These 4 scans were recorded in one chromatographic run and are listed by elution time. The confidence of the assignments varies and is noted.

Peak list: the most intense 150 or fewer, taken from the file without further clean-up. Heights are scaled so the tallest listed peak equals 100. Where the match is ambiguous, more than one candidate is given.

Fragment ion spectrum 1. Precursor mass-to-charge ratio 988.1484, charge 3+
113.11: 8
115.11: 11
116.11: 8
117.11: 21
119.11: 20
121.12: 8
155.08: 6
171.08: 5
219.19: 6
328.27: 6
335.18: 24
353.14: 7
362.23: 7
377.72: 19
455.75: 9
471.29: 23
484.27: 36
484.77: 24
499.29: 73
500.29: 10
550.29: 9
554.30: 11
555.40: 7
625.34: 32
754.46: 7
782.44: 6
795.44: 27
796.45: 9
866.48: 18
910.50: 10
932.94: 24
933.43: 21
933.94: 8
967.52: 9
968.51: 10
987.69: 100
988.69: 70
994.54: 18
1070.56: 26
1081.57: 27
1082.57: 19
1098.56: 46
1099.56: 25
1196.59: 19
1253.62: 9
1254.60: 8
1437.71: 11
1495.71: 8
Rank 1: [iTRAQ8plex]-GHP[Oxidation]GLQGMP[Oxidation]GP[Oxidation]SGPSGDSGAAGIAGPAGPR (0.55); else [iTRAQ8plex]-GHP[Oxidation]GLQGMP[Oxidation]GPSGP[Oxidation]SGDSGAAGIAGPAGPR (0.20); else none of these (0.25)
Positional isomers that this scan does not fully resolve.
Neutral mass: 2961.423 Da
Peak identities (best match):
- b2, 499.29
- b8, 1098.56
- b7^2, 484.27
- y7, 625.34
- y13, 1081.57
- y9, 795.44
- a8, 1070.56
- b8+i, 1099.56
- y22^2, 932.94
- b4^2, 335.18
- b7^2+i, 484.77
- a2, 471.29
- tag reporter, 117.11
- y22^2+i, 933.43
- tag reporter, 119.11
- y13+i, 1082.57
- y14, 1196.59
- y10, 866.48
- y12, 994.54
- y6, 554.30
- tag reporter, 115.11
- y17, 1437.71
- b2+i, 500.29
- b6, 910.50
- b6^2, 455.75
- b7, 967.52
- y15, 1253.62
- y9+i, 796.45
- y22^2+2i, 933.94
- tag reporter, 116.11
- tag reporter, 121.12
- tag reporter, 113.11
- b1, 362.23
- b5, 782.44
- GP internal, 155.08
- P[Oxidation]G internal, 171.08

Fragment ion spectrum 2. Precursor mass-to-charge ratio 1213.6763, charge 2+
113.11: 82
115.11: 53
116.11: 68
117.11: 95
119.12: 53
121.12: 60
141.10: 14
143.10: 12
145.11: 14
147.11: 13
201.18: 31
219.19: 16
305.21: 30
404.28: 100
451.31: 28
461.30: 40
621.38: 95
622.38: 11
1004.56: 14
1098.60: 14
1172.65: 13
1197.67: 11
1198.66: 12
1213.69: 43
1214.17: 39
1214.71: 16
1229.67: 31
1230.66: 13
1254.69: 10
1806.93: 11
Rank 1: [iTRAQ8plex]-VGP[Oxidation]P[Oxidation]GPSGIVGPAGPTGAP[Oxidation]GK[iTRAQ8plex] (0.20); else [iTRAQ8plex]-VGPP[Oxidation]GP[Oxidation]SGIVGPAGPTGAP[Oxidation]GK[iTRAQ8plex] (0.20); else none of these (0.60)
Positional isomers that this scan does not fully resolve.
Neutral mass: 2425.338 Da
Peak identities (best match):
- b1, 404.28
- tag reporter, 117.11
- y3, 621.38
- tag reporter, 113.11
- tag reporter, 116.11
- tag reporter, 121.12
- tag reporter, 119.12
- tag reporter, 115.11
- b2, 461.30
- y11, 1229.67
- intact tag, 305.21
- y1, 451.31
- b9, 1098.60
- y8, 1004.56
- y11+i, 1230.66
- y10, 1172.65
- y3+i, 622.38
- b10, 1197.67
- b11, 1254.69

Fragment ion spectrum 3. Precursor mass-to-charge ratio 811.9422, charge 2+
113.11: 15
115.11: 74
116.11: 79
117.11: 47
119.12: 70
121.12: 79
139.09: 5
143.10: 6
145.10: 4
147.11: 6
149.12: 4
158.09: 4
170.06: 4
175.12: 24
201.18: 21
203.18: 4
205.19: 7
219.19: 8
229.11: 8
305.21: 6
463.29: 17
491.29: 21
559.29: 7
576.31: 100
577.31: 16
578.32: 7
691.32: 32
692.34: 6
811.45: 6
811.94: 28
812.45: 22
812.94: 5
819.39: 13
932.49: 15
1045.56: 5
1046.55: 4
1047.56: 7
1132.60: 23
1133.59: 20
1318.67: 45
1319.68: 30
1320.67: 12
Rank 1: [iTRAQ8plex]-WSLLQN[Deamidated]QTATR (0.98)
Modified residues: an iTRAQ 8-plex tag on the N-terminus and deamidation on N6
Monoisotopic mass: 1621.8731 Da
Precursor error: -2.0 ppm
Cleavages seen: 7 of 10
Neutral mass: 1621.870 Da
Peak identities:
- y5, 576.31
- tag reporter, 121.12
- tag reporter, 116.11
- tag reporter, 115.11
- tag reporter, 119.12
- tag reporter, 117.11
- y6, 691.32
- prec^2, 811.94
- y1, 175.12
- y10, 1132.60
- b1, 491.29
- a1, 463.29
- tag reporter, 113.11
- y8, 932.49
- y7, 819.39
- y5-NH3, 559.29
- b6, 1047.56
- b2, 578.32
- intact tag, 305.21
- y9, 1045.56
- y1-NH3, 158.09

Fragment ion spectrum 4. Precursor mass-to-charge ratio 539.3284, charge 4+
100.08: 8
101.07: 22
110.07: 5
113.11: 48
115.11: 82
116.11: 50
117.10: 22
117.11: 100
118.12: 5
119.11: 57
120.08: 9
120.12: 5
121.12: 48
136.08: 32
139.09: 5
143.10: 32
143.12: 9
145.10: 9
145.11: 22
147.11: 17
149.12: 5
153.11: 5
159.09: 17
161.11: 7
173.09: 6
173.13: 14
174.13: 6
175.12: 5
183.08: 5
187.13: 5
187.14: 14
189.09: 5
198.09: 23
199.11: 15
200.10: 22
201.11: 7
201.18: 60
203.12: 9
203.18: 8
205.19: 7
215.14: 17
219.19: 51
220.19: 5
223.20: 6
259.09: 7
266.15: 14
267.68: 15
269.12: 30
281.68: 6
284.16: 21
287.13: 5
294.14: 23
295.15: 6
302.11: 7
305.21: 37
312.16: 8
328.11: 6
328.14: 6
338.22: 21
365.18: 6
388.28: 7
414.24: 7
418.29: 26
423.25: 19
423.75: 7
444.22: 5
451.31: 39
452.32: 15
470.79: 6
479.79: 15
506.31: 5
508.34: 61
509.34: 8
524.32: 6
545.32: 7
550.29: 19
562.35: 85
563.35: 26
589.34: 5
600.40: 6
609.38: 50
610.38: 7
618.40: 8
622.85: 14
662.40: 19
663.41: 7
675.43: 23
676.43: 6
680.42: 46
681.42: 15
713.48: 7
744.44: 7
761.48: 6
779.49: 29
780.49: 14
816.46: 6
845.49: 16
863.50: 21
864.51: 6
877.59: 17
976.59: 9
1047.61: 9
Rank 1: K[iTRAQ8plex]ELSTIAQSIVATGK[iTRAQ8plex] (0.80); else [iTRAQ8plex]-KELSTIAQSIVATGK[iTRAQ8plex] (0.15)
Positional isomers that this scan does not fully resolve.
Neutral mass: 2153.284 Da
Peak identities (best match):
- tag reporter, 117.11
- b2, 562.35
- tag reporter, 115.11
- y2, 508.34
- tag reporter, 119.11
- tag reporter, 116.11
- y3, 609.38
- tag reporter, 121.12
- tag reporter, 113.11
- y4, 680.42
- y1, 451.31
- intact tag, 305.21
- AQS-H2O internal, 269.12
- y5, 779.49
- b2+i, 563.35
- b3, 675.43
- tag reporter, 117.10
- imm(Q), 101.07
- b3^2, 338.22
- b5, 863.50
- b5-H2O^2, 423.25
- y4-H2O, 662.40
- b5-H2O, 845.49
- y4+i, 681.42
- b6-H2O^2, 479.79
- y1+i, 452.32
- b9-H2O^2, 622.85
- y5+i, 780.49
- b6, 976.59
- y2+i, 509.34
- b5-H2O^2+i, 423.75
- b2-NH3, 545.32
- b4-H2O, 744.44
- y4-H2O+i, 663.41
- y3+i, 610.38
- b5+i, 864.51
- y5-H2O, 761.48
- b3+i, 676.43
- b7^2, 524.32
- b2^2, 281.68
- AQS internal, 287.13
- tag reporter, 120.12
- tag reporter, 118.12

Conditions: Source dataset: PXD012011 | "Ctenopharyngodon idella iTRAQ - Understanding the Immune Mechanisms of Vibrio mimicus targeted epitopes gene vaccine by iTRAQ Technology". The sample was obtained from Ctenopharyngodon idella. Digestion was done with trypsin. Analysis was carried out on Q Exactive.